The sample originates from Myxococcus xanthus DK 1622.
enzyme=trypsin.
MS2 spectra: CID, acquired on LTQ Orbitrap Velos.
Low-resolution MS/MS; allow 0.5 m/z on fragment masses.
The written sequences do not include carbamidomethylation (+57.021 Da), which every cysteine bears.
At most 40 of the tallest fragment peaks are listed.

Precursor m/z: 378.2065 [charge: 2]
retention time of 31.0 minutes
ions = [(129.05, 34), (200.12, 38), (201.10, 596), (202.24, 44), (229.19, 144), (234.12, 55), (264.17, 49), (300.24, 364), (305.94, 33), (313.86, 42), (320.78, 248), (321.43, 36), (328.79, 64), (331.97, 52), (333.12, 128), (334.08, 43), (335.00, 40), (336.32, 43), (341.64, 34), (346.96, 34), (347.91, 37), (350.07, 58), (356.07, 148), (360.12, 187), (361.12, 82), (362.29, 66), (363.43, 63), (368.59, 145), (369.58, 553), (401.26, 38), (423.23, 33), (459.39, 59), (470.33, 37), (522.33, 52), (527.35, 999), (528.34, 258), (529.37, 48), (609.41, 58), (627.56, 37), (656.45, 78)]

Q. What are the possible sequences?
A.
1. DIGHVSK [firm]

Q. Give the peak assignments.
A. y1-H2O (129.05) | a2 (201.10) | b2 (229.19) | y2 (234.12) | y5^2 (264.17) | y6^2 (320.78) | y3 (333.12) | prec-H2O^2 (369.58) | b4 (423.23) | y4 (470.33) | b5 (522.33) | y5 (527.35) | y5 iso1 (528.34) | b6 (609.41)